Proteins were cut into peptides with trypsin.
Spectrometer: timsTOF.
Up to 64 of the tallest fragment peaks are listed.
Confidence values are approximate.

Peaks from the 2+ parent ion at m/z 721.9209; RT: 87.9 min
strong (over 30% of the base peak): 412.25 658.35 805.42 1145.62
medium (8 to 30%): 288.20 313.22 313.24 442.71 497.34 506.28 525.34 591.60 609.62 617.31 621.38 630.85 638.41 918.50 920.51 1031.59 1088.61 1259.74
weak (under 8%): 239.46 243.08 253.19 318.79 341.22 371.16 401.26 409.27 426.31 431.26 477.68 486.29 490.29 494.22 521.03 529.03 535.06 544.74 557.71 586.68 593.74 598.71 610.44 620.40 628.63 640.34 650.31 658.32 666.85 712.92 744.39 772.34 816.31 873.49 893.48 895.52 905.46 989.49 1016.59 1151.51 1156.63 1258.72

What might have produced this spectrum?
- IALGGLLFPASDLR, 99%

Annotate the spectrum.
y2+ +LR 288.20
y6+ 658.35
y7+ +F 805.42
y8+ +L 918.50
y9+ +L 1031.59
y10+ +G 1088.61
y11+ +G 1145.62
y12+ +L 1258.72
b5+ 412.25
b6+ +L 525.34
b7+ +L 638.41
y6-H2O+ 640.34
b7-H2O+ 620.40
precursor-H2O++ 712.92
int. LGGL 341.22
int. PASD 371.16

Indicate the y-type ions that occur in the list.
y2, y6, y7, y8, y9, y10, y11 and y12.

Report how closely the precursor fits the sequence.
-1.4 ppm, based on a calculated m/z of 721.9219.

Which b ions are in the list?
b5, b6 and b7.